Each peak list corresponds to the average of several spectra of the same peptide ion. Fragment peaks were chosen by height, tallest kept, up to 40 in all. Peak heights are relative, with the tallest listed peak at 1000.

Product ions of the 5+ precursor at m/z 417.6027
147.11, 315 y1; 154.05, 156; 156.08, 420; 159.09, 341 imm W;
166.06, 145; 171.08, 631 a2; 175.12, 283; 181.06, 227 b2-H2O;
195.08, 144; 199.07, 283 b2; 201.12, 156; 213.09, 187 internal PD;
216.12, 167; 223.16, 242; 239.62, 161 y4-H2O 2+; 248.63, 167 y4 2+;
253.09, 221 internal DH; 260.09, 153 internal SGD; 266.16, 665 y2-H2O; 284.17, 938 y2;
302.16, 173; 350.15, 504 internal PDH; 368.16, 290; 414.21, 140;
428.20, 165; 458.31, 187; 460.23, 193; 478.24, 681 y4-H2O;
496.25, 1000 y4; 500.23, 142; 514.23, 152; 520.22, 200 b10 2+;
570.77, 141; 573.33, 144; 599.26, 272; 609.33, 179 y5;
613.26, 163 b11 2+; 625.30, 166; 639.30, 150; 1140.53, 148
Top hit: E[Glu->pyro-Glu]SGDIHSHHGWLHLPDHK
Match probability: 90%
Other candidates: none
Share of listed intensity explained: 63%
Source protein: Selenocysteine-specific elongation factor (selB, P14081)
Organism: Escherichia coli

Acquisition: Biological source: Escherichia coli. How were the ions fragmented? By HCD.